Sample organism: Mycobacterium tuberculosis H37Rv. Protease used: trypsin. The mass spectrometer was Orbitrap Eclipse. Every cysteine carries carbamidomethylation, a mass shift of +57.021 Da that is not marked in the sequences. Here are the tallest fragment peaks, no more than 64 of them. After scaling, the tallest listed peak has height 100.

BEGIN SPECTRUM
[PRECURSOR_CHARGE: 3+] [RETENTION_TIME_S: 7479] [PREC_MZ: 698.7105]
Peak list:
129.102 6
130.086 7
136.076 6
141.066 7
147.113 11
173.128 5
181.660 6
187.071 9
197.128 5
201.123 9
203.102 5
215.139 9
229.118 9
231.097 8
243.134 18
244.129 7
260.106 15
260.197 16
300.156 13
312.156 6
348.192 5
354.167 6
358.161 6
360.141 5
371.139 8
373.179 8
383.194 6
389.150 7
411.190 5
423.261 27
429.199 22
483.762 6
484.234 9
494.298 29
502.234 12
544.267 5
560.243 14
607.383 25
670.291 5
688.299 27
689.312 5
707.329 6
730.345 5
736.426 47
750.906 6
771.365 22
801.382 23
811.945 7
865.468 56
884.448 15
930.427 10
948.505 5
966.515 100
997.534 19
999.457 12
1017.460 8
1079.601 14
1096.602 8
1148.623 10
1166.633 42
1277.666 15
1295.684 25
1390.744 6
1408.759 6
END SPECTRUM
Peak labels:
y7 771.365
y9 997.534
y8 884.448
y1 147.113
y10 1096.602
y15^2 811.945
y1-NH3 130.086
b3 244.129
y1-H2O 129.102
Peptide: SGVEVLDVAQVLLGSLDHDK [90%]
Mods: none
Calculated mass: 2093.1004 Da
Explained intensity: 11%
Backbone bonds with an ion: 7 of 19
Protein: Probable iron-sulfur-binding reductase (Rv0338c, O33268)
Protein's organism: Mycobacterium tuberculosis
Measured neutral mass: 2093.110 Da
Probably co-isolated: ADLEMQIESLTEELAYLK [z=3] - b2 187.071, y2 260.197, b3 300.156, y3 423.261, b4 429.199, y4 494.298, b5 560.243, y5 607.383, b6 688.299, y6 736.426, b7 801.382, y7 865.468, b8 930.427, y8 966.515, b9 1017.460, y9 1079.601, y10 1166.633, y11 1295.684, y12 1408.759